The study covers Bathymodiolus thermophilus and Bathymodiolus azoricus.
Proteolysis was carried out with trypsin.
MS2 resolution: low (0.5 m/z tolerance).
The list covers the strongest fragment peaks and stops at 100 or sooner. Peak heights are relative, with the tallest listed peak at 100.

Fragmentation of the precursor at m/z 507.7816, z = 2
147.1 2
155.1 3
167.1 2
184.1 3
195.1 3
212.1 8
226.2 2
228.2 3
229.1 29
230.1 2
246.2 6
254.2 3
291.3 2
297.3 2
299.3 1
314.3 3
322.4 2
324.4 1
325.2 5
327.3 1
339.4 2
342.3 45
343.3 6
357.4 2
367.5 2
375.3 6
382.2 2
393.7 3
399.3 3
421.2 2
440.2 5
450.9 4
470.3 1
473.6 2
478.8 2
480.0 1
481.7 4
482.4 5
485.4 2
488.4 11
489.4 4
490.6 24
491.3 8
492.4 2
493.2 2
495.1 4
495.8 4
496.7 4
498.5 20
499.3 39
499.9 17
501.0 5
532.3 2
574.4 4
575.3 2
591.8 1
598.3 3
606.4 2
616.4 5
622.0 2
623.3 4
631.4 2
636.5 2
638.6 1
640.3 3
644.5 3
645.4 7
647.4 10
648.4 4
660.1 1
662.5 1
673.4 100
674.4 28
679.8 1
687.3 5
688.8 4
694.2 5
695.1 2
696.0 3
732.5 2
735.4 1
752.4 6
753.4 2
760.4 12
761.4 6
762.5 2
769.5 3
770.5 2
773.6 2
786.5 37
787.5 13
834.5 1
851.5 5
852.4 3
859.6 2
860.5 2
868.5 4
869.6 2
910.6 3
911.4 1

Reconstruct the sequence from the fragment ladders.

Charge 2+ and m/z 507.7816 put the neutral mass of the precursor at 1013.549 Da.

y ladder (C-terminus first), start = water + proton (19.018):
y2 246.2: +227.2 = a gap that fits A + R, or K/Q + V, or L/I + N (order open)
y3 375.3: +129.1 = E
y4 488.4: +113.1 = L/I
y5 616.4: +128.0 = K/Q
y6 673.4: +57.0 = G
y7 786.5: +113.1 = L/I
Delta (MH+ - last y): 228.1 = a gap that fits D + L/I, or E + V, or M + P, or N + N (order open)

b-ion ladder, read starting at the N-terminus, from a single proton (1.007):
b2 229.1: +228.1 = a gap that fits D + L/I, or E + V, or M + P, or N + N (order open)
b3 342.3: +113.2 = L/I
b4 399.3: +57.0 = G
b(n) 868.5: +469.2 = residues left unassigned
MH+ - H2O - last b ion: 128.0 = K/Q

Given the precursor mass, the b ion at 868.5 and the y ion at 246.2 break bonds that are 99.1 apart: V

Combined: {228.1}LG(K/Q)LEV(K/Q). These steps give only the mass of each gap. Any L could be I.

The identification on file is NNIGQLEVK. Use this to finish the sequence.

NN weighs 228.086, for the gap of 228.1.
Whole peptide: calculated 1013.551 Da, measured 1013.549.

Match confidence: 0.99
Matched peaks:
246.2	y2
375.3	y3
488.4	y4
616.4	y5
673.4	y6
786.5	y7
229.1	b2
342.3	b3
399.3	b4
868.5	b8
228.2	y2-H2O
357.4	y3-H2O
598.3	y5-H2O
212.1	b2-NH3
325.2	b3-NH3
623.3	b6-NH3
752.4	b7-NH3
851.5	b8-NH3
314.3	a3
499.3	prec-H2O++
489.4	y4 13C
674.4	y6 13C
753.4	b7-NH3 13C
787.5	y7 13C
852.4	b8-NH3 13C
869.6	b8 13C